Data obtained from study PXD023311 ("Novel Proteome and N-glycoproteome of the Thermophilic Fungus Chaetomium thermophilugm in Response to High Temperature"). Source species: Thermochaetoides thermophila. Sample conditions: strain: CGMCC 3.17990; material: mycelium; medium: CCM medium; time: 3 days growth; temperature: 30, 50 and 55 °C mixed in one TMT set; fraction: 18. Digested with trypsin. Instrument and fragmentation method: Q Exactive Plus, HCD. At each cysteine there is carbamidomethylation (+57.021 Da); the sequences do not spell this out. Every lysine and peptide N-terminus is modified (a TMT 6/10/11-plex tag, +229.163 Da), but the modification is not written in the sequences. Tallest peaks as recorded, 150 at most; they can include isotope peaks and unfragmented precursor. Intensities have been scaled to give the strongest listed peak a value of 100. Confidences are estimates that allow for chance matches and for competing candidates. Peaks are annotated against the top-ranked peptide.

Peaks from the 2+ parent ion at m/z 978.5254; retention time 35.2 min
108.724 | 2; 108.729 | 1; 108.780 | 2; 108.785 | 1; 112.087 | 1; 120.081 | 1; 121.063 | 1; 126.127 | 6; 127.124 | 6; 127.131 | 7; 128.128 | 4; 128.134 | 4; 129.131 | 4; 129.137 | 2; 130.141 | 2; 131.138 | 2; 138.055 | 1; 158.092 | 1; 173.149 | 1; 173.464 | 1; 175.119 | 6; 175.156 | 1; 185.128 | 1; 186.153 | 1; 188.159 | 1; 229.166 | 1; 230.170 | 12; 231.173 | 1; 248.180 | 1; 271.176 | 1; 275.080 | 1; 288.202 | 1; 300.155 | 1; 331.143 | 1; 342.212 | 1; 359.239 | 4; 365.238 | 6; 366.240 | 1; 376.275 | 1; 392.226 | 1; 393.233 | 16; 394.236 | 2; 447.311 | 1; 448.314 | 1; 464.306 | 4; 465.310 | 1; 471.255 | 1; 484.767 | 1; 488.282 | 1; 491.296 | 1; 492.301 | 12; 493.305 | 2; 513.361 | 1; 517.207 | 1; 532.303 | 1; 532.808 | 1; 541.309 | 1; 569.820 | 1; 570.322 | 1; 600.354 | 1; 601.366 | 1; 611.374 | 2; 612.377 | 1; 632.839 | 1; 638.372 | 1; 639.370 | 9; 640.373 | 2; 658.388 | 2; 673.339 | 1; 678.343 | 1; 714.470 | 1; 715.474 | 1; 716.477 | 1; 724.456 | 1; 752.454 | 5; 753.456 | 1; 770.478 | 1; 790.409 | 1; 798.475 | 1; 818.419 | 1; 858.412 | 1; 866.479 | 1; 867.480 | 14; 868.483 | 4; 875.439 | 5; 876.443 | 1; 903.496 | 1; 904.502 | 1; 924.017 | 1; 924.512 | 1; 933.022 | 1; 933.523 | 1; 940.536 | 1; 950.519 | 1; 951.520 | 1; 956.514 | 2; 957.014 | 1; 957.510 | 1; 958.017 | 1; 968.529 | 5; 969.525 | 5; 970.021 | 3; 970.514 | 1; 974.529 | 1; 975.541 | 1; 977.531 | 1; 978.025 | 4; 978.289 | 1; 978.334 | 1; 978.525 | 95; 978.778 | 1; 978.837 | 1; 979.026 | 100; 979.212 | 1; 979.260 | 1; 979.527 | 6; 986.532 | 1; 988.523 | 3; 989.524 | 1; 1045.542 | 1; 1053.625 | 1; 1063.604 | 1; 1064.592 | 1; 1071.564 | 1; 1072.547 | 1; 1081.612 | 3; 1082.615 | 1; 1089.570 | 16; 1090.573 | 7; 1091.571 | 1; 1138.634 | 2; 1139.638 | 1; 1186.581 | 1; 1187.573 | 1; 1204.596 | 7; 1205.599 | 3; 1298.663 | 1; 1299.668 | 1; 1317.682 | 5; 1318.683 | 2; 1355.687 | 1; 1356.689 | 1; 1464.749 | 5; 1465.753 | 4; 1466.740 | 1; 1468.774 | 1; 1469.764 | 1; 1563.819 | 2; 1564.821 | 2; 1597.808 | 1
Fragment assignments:
| m/z | ion |
|---|---|
| 175.119 | y1 |
| 288.202 | y2 |
| 359.239 | y3 |
| 488.282 | y4 |
| 601.366 | y5 |
| 658.388 | y6 |
| 818.419 | y7 |
| 875.439 | y8 |
| 988.523 | y9 |
| 1089.570 | y10 |
| 1204.596 | y11 |
| 1317.682 | y12 |
| 1464.749 | y13 |
| 1563.819 | y14 |
| 393.233 | b1 |
| 492.301 | b2 |
| 639.370 | b3 |
| 752.454 | b4 |
| 867.480 | b5 |
| 968.529 | b6 |
| 1081.612 | b7 |
| 1138.634 | b8 |
| 1298.663 | b9 |
| 1355.687 | b10 |
| 1468.774 | b11 |
| 1597.808 | b12 |
| 158.092 | y1-17 |
| 271.176 | y2-17 |
| 342.212 | y3-17 |
| 471.255 | y4-17 |
| 858.412 | y8-17 |
| 1071.564 | y10-18 |
| 1072.547 | y10-17 |
| 1186.581 | y11-18 |
| 1187.573 | y11-17 |
| 950.519 | b6-18 |
| 1063.604 | b7-18 |
| 365.238 | a1 |
| 464.306 | a2 |
| 611.374 | a3 |
| 724.456 | a4 |
| 940.536 | a6 |
| 978.525 | precursor^2 |
| 185.128 | int. AL |
| 275.080 | int. GCG |
| 300.155 | int. GLE |
| 331.143 | int. LGC |
| 112.087 | immonium R-17 |
| 120.081 | immonium F |
| 230.170 | intact tag |
| 126.127 | reporter ion |
| 127.124 | reporter ion |
| 127.131 | reporter ion |
| 128.128 | reporter ion |
| 128.134 | reporter ion |
| 129.131 | reporter ion |
| 129.137 | reporter ion |
| 130.141 | reporter ion |
| 131.138 | reporter ion |
| 231.173 | intact tag M+1 |
| 366.240 | a1 M+1 |
| 394.236 | b1 M+1 |
| 465.310 | a2 M+1 |
| 493.305 | b2 M+1 |
| 612.377 | a3 M+1 |
| 640.373 | b3 M+1 |
| 753.456 | b4 M+1 |
| 868.483 | b5 M+1 |
| 876.443 | y8 M+1 |
| 951.520 | b6-18 M+1 |
| 969.525 | b6 M+1 |
| 979.026 | precursor^2 M+1 |
| 979.527 | precursor^2 M+2 |
| 989.524 | y9 M+1 |
| 1082.615 | b7 M+1 |
| 1090.573 | y10 M+1 |
| 1091.571 | y10 M+2 |
| 1139.638 | b8 M+1 |
| 1205.599 | y11 M+1 |
| 1299.668 | b9 M+1 |
| 1318.683 | y12 M+1 |
| 1356.689 | b10 M+1 |
| 1465.753 | y13 M+1 |
| 1564.821 | y14 M+1 |
Top hit: YVFLDTLGCGLEALR
Conf.: 0.99
Chemical formula: C86[13C]4H143N20[15N]O25S
Theoretical neutral mass: 1955.0389 Da
Precursor mass error: -1.4 ppm
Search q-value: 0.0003
Protein: 2-methylcitrate dehydratase-like protein (CTHT_0013170, G0S1D1)
Residues: 108-122
Observed mass: 1955.036 Da